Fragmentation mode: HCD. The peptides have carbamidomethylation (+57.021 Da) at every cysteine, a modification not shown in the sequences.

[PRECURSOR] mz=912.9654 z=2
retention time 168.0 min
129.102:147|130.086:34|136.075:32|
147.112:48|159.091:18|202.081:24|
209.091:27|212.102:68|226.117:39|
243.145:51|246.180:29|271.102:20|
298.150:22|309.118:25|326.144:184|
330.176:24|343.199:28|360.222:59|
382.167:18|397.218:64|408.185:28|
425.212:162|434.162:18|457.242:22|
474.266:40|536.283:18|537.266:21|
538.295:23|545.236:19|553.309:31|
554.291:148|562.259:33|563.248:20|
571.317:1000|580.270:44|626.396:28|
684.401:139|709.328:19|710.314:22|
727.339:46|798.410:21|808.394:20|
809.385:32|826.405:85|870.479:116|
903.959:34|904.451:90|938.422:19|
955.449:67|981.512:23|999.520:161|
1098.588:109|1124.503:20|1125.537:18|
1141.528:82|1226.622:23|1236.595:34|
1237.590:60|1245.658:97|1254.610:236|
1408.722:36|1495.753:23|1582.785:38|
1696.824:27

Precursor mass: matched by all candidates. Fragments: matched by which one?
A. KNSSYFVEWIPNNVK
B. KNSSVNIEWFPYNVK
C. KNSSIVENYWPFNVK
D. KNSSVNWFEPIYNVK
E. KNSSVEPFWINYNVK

Answer: A
Matched b and y fragment ions: 22 for A, 9 for B, 9 for C, 9 for D and 9 for E.

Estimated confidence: 99%
Peak identities: y1-H2O at 129.102, y1-NH3 at 130.086, immonium Y at 136.075, y1 at 147.112, immonium W at 159.091, int(NS) at 202.081, int(PN) at 212.102, b2-NH3 at 226.117, b2 at 243.145, y2 at 246.180, int(PNN) at 326.144, b3 at 330.176, y3-NH3 at 343.199, y3 at 360.222, int(PNNV) at 425.212, y4-NH3 at 457.242, y4 at 474.266, y5-NH3 at 554.291, b5-H2O at 562.259, b5-NH3 at 563.248, y5 at 571.317, b5 at 580.270, y6 at 684.401, b6-H2O at 709.328, b6-NH3 at 710.314, b6 at 727.339, a7 at 798.410, b7-H2O at 808.394, b7-NH3 at 809.385, b7 at 826.405, y7 at 870.479, prec-H2O++ at 903.959, prec-NH3++ at 904.451, b8-NH3 at 938.422, b8 at 955.449, y8-H2O at 981.512, y8 at 999.520, y9 at 1098.588, b9-NH3 at 1124.503, b9 at 1141.528, a10 at 1226.622, b10-H2O at 1236.595, b10-NH3 at 1237.590, y10 at 1245.658, b10 at 1254.610, y11 at 1408.722, y12 at 1495.753, y13 at 1582.785, y14 at 1696.824